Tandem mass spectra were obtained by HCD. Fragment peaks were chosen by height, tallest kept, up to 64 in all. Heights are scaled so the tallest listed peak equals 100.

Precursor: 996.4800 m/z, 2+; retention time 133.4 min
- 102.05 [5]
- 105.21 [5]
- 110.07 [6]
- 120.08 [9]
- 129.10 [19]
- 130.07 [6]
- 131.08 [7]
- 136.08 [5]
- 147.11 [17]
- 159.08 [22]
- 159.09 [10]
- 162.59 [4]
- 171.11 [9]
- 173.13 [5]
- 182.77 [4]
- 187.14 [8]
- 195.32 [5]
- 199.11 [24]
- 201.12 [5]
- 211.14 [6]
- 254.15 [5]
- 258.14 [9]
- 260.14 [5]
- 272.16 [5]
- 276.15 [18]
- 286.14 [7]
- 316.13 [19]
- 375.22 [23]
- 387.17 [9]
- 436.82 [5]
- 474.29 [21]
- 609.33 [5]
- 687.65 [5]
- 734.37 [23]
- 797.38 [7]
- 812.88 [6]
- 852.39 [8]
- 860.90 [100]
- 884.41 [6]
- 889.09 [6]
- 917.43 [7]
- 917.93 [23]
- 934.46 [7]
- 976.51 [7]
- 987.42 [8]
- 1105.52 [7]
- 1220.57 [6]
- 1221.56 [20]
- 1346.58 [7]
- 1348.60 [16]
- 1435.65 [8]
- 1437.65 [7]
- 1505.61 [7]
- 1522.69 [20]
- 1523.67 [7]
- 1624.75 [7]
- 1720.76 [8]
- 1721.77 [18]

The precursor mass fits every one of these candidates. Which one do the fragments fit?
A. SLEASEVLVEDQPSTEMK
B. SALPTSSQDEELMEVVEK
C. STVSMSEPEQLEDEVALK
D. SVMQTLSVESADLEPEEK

Chosen: B (SALPTSSQDEELMEVVEK). For the b and y ions, the match counts are 2 for A, 13 for B, 1 for C and 2 for D.

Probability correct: 99%
Peak annotations: 102.05 = imm E, 129.10 = y1-18, 131.08 = a2, 147.11 = y1, 159.08 = b2, 171.11 = PT-28 internal, 199.11 = PT internal, 211.14 = LP internal, 254.15 = b3-18, 258.14 = y2-18, 272.16 = b3, 276.15 = y2, 286.14 = PTS internal, 375.22 = y3, 474.29 = y4, 734.37 = y6, 852.39 = y15-17(2+), 860.90 = y15(2+), 917.43 = y16(2+), 976.51 = y8, 1220.57 = y10, 1435.65 = y12, 1522.69 = y13